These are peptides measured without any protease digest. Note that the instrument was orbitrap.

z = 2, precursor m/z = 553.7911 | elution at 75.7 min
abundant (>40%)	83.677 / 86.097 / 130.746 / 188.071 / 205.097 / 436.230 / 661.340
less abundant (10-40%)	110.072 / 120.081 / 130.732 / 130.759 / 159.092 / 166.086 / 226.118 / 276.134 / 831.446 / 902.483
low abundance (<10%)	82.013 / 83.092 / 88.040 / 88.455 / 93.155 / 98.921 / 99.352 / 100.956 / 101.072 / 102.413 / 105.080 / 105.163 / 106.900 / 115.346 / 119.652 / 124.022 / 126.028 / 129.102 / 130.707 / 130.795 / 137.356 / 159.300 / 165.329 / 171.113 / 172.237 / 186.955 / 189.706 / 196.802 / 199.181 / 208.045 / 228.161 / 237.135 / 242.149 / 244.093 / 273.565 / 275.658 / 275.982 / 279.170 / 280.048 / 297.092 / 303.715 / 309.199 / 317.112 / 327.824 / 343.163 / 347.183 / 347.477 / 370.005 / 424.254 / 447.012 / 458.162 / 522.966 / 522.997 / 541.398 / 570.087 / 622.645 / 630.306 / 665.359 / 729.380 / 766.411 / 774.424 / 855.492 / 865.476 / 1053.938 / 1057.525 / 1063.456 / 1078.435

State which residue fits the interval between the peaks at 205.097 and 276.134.
Measured gap 71.037 versus residue mass 71.037: a match to alanine (A).

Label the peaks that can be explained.
86.097 -> immonium L/I | 101.072 -> immonium Q | 110.072 -> immonium H | 159.092 -> immonium W | 171.113 -> int IG | 205.097 -> y1 | 226.118 -> int PQ | 237.135 -> b2 | 242.149 -> int QI | 276.134 -> y2 | 347.183 -> b3-H2O | 436.230 -> b4 | 661.340 -> b6 | 774.424 -> b7 | 831.446 -> b8 | 902.483 -> b9

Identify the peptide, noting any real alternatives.
HVQAPQIGAW
Chance of being right: 0.99